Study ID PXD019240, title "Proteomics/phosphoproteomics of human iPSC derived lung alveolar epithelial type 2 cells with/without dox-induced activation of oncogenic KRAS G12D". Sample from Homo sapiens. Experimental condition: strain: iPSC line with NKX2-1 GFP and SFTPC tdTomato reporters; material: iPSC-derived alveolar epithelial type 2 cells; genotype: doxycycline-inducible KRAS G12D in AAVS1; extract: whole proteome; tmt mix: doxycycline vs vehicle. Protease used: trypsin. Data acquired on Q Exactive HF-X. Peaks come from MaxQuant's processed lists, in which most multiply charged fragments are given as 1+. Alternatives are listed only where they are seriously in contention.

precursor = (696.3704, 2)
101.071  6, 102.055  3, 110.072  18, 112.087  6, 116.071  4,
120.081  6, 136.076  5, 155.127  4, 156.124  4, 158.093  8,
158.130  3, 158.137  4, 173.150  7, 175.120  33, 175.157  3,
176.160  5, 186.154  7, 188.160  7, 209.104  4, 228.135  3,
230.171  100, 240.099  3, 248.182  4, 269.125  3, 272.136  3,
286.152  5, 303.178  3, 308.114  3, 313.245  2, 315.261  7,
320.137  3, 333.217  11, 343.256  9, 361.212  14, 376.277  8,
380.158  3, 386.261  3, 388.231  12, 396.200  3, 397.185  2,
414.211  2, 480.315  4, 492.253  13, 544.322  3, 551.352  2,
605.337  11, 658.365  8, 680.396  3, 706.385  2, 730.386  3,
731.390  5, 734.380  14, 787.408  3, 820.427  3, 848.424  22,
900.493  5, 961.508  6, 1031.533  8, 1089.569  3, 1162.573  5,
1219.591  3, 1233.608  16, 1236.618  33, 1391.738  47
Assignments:
m/z 175.12: y1+ +R
m/z 303.18: y2+ +Q
m/z 544.32: y4+ +LQ
m/z 658.37: y5+ +N
m/z 787.41: y6+ +E
m/z 900.49: y7+ +L
m/z 1031.53: y8+ +M
m/z 361.21: b1+ +[+229.1629]-M
m/z 492.25: b2+ +M
m/z 605.34: b3+ +L
m/z 734.38: b4+ +E
m/z 848.42: b5+ +N
m/z 961.51: b6+ +L
m/z 1089.57: b7+ +Q
m/z 158.09: y1-NH3+
m/z 286.15: y2-NH3+
m/z 414.21: y3-NH3+
m/z 333.22: a1+
m/z 706.39: a4+
m/z 820.43: a5+
m/z 1391.74: prec+
m/z 101.07: Q immonium
m/z 102.06: E immonium
m/z 112.09: R-NH3 immonium
m/z 230.17: cleaved tag
Peptide: [+229.1629]-MMLENLQQR
Assignment confidence: confident, 99%
Elemental formula: C55[13C]4H103N16[15N]O17S2
Matched intensity: 60%
Bonds covered: 8 of 8
Protein: Regulator of nonsense transcripts 2 (UPF2, Q9HAU5)
Taxon: Homo sapiens
Measured neutral mass: 1390.726 Da